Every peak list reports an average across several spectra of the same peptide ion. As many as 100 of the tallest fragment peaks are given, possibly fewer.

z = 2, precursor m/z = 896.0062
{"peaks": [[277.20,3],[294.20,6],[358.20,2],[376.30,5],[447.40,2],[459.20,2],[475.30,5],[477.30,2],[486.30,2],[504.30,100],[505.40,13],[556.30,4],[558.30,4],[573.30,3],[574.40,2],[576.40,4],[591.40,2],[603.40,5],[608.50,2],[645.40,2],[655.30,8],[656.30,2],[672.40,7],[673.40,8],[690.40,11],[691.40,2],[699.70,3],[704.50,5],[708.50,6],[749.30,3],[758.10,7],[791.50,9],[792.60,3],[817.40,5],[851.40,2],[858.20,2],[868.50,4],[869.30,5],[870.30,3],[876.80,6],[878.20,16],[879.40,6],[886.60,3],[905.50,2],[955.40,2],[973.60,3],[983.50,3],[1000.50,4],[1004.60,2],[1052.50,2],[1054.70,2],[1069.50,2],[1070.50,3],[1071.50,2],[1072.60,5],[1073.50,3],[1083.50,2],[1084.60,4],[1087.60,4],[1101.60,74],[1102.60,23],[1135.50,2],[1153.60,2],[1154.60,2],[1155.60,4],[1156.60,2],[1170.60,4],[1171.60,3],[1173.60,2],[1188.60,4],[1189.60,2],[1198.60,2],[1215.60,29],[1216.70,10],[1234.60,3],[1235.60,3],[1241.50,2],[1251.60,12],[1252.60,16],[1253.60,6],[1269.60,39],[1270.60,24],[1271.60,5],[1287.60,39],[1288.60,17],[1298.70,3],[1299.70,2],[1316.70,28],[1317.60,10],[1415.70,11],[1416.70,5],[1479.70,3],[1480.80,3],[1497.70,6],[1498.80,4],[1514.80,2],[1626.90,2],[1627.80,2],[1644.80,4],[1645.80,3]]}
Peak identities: 294.20 -> y2; 504.30 -> y4; 603.40 -> y5; 704.50 -> y6; 791.50 -> y7; 905.50 -> y8; 1004.60 -> y9; 1101.60 -> y10; 1215.60 -> y11; 1316.70 -> y12; 1415.70 -> y13; 708.50 -> y13++; 1514.80 -> y14; 376.30 -> b3; 475.30 -> b4; 576.40 -> b5; 690.40 -> b6; 886.60 -> b8; 1000.50 -> b9; 1087.60 -> b10; 1188.60 -> b11; 1287.60 -> b12; 1644.80 -> b15; 486.30 -> y4-H2O; 1084.60 -> y10-NH3; 1198.60 -> y11-NH3; 1298.70 -> y12-H2O; 358.20 -> b3-H2O; 558.30 -> b5-H2O; 672.40 -> b6-H2O; 673.40 -> b6-NH3; 868.50 -> b8-H2O; 983.50 -> b9-NH3; 1069.50 -> b10-H2O; 1070.50 -> b10-NH3; 1170.60 -> b11-H2O; 1269.60 -> b12-H2O; 1626.90 -> b15-H2O; 505.40 -> y4 iso1; 691.40 -> b6 iso1; 792.60 -> y7 iso1; 1071.50 -> b10-NH3 iso1; 1102.60 -> y10 iso1; 1189.60 -> b11 iso1; 1216.70 -> y11 iso1; 1288.60 -> b12 iso1; 1317.60 -> y12 iso1; 1416.70 -> y13 iso1; 1645.80 -> b15 iso1
Top candidate: YLVVTNPVNSTVPIFK
Probability: 99%
Modified residues: none; Elemental formula: C85H135N19O23; Calculated monoisotopic mass: 1789.9978 Da; Bond coverage: 13 of 15; From protein: Malate dehydrogenase, mitochondrial (MDH1, Q9Y7R8); Order not shown by the fragments: Y1-L2, P13-I14

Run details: Taxon: Schizosaccharomyces pombe. MS2 fragmentation method: CID. MS2 resolution: low (0.5 m/z tolerance).